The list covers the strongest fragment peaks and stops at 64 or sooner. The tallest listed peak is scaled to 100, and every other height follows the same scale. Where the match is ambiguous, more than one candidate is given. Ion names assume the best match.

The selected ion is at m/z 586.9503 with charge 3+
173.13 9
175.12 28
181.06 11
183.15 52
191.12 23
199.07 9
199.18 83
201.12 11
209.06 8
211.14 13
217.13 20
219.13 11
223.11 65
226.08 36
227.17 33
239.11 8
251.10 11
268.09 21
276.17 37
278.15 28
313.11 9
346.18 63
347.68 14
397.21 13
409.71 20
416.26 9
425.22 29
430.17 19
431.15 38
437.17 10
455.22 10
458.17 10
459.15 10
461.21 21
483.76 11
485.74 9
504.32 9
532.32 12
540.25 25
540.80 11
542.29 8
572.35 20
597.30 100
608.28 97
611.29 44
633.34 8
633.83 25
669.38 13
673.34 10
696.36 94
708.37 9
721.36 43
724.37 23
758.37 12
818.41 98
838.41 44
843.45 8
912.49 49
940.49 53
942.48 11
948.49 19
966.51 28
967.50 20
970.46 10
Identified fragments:
278.15 y2 +MK
425.22 y3 +F
540.25 y4 +D
611.29 y5 +A
724.37 y6 +L
838.41 y7 +N
966.51 y8 +K
483.76 y8(2+)
758.37 y13(2+)
948.49 y8-H2O
226.08 b2-H2O
313.11 b3-H2O
Interpretation: ENSYADIKNLADFMK (confidence 0.99)
Mods: none
Theoretical neutral mass: 1757.8294 Da
Precursor mass error: -0.2 ppm
Matched intensity: 18%
Backbone bonds with an ion: 8 of 14
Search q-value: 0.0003
Precursor neutral mass: 1757.829 Da
Residues the ladder does not order: E1-N2, S3-I7, M14-K15
Probably co-isolated: LDRPDVPFPLFDNGR (3+, m/z 586.64): y1 175.12, y3 346.18, y4 461.21, b5 597.30, y5 608.28, b6 696.36, y6 721.36, y7 818.41, b8 940.49

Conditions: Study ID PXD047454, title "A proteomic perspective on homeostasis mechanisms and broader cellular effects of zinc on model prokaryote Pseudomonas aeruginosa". Organism: Pseudomonas aeruginosa PAO1. Experimental condition: material: cells; medium: M9 minimal medium; time: 16 h (mid-log phase). Proteins were cut into peptides with trypsin. Mass spectrometer used: Q Exactive.